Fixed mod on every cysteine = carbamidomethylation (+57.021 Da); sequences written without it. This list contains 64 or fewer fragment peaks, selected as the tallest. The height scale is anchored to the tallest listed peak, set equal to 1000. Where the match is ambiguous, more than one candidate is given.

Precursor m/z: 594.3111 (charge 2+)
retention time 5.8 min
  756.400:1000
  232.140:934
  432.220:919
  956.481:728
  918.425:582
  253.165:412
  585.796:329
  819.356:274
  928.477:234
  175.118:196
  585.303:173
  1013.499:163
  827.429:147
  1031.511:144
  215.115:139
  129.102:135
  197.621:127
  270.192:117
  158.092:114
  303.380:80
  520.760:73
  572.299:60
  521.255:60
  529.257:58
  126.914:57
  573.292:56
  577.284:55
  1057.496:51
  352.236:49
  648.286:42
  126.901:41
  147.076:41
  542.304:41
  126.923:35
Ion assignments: 175.118 -> y1, 232.140 -> y2, 432.220 -> y4, 648.286 -> y6, 819.356 -> y8, 918.425 -> y9, 270.192 -> b2, 756.400 -> b7, 827.429 -> b8, 956.481 -> b9, 1013.499 -> b10, 158.092 -> y1-NH3, 215.115 -> y2-NH3, 1057.496 -> y10-NH3, 529.257 -> y10-NH3^2, 253.165 -> b2-NH3, 352.236 -> b3-NH3, 928.477 -> a9, 585.303 -> prec-H2O^2, 585.796 -> prec-NH3^2
Plausible peptides:
1. IRVGNTDAEGR (almost certain)
Modifications: none | Chemical formula: C47H82N18O18 | Precursor mass error: +1.9 ppm | Share of listed intensity explained: 87% | Bond coverage: 7 of 10 | Observed mass: 1186.608 Da

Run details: The peptides come from proteins digested with trypsin. Dissociation method: HCD.